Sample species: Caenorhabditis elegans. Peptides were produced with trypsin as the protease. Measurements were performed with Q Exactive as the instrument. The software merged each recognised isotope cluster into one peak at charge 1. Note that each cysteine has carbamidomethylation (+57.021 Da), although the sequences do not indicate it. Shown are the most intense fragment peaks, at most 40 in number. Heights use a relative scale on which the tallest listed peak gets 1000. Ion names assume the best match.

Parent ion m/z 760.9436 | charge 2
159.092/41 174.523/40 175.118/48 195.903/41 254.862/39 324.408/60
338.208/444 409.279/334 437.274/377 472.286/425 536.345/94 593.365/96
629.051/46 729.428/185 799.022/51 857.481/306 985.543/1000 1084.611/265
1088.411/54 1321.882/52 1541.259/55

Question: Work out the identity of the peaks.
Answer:
ion	m/z
y1 +R	175.118
y4 +PSI	472.286
y7 +SGL	729.428
y9 +GA	857.481
y11 +GA	985.543
y12 +V	1084.611
b3 +[Gln->pyro-Glu]-QLL	338.208
b4 +V	437.274
b5 +V	536.345
b6 +G	593.365
a4	409.279

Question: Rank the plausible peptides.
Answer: [Gln->pyro-Glu]-QLLVVGAGASGLPSIR
Posterior probability: 99%

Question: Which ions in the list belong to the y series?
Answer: y1, y4, y7, y9, y11 and y12.